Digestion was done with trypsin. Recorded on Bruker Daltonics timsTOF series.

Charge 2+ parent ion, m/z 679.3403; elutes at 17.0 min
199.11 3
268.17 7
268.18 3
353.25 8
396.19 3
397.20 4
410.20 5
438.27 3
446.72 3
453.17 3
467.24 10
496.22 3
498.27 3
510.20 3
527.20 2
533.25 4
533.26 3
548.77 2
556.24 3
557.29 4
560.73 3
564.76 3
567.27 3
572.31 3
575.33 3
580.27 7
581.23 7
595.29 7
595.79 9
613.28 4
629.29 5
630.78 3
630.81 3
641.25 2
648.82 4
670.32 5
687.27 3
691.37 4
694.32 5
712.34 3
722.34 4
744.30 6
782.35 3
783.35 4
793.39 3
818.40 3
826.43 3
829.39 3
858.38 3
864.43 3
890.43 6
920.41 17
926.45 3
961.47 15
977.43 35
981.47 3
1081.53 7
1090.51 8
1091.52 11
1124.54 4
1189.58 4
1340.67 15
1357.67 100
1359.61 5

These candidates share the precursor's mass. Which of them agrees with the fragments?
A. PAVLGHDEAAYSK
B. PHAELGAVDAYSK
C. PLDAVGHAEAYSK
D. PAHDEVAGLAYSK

Pick A, PAVLGHDEAAYSK.

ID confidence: 0.99
Annotation: b3 268.17, y3 397.20, b8++ 410.20, b5 438.27, b6 575.33, y11++ 595.29, y11++ isotope 595.79, y12++ 630.81, precursor-H2O++ 670.32, y7 783.35, b9 890.43, y8 920.41, b10 961.47, y9 977.43, y10 1090.51, b11 1124.54, y11 1189.58, precursor 1357.67